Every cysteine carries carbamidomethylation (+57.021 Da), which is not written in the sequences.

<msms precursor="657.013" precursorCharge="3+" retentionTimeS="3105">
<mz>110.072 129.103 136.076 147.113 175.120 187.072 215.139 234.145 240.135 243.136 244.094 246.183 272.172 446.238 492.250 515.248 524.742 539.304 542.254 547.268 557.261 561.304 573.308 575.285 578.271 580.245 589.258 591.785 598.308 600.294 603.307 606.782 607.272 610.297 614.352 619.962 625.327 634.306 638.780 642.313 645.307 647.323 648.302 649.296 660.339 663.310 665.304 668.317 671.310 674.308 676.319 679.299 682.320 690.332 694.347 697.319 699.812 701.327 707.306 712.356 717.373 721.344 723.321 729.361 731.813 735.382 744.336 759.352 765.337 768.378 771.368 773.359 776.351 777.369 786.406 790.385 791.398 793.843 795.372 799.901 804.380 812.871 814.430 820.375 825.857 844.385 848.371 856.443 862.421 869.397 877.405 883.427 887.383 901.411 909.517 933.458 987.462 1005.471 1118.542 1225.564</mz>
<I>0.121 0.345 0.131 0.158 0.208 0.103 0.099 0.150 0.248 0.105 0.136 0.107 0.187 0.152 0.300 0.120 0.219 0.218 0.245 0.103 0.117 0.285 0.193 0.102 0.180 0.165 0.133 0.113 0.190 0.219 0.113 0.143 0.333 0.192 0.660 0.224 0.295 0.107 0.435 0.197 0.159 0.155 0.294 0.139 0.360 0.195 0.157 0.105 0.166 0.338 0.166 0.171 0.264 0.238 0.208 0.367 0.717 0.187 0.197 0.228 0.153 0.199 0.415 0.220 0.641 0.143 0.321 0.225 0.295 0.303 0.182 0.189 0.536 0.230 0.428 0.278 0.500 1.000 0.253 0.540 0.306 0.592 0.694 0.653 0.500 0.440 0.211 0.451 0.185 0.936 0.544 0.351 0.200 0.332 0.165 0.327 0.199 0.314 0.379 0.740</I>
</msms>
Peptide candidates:
* EKLEETTQHQTVEAVVK 0.90
Explained intensity: 15%
Cleavages seen: 7 of 16
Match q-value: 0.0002
Species: Toxoplasma gondii
Stretches of unproven order: E1-K2, E5-T11, V12-E13, A14-V15
Interpreted peaks: 799.90 -> y14^2, 791.40 -> y14-NH3^2, 856.44 -> y15^2, 129.10 -> y1-H2O, 804.38 -> b14-NH3^2, 768.38 -> b13-H2O^2, 561.30 -> y10-NH3^2, 240.14 -> b2-H2O, 777.37 -> b13^2, 712.36 -> b6-H2O, 663.31 -> b11^2, 862.42 -> b15^2, 147.11 -> y1, 735.38 -> y13^2, 110.07 -> imm H, 246.18 -> y2
Looks chimeric with: VDCTQHYELCSGNQVR (3+), giving 175.12 -> y1, 573.31 -> y5, 660.34 -> y6, 820.38 -> y7, 933.46 -> y8, 1225.56 -> y10

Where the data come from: Species listed for the study: Homo sapiens and Toxoplasma gondii RH. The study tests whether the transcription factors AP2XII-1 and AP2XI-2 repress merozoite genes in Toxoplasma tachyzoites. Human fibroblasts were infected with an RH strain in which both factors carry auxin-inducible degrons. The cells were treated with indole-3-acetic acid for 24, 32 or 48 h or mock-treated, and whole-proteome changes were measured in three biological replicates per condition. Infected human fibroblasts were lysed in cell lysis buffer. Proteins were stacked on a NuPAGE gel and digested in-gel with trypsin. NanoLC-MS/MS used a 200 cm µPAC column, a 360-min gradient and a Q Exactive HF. Conditions of this sample: strain: RH AP2XII-1 mAID / AP2XI-2 mAID; material: infected human foreskin fibroblast cells; genotype: AP2XII-1 and AP2XI-2 conditional double knockdown (auxin-inducible degron); treatment: indole-3-acetic acid (AP2 depletion); time: 48 h; medium: DMEM with 10% fetal bovine serum. The proteins underwent trypsin digestion. Run on Q Exactive HF.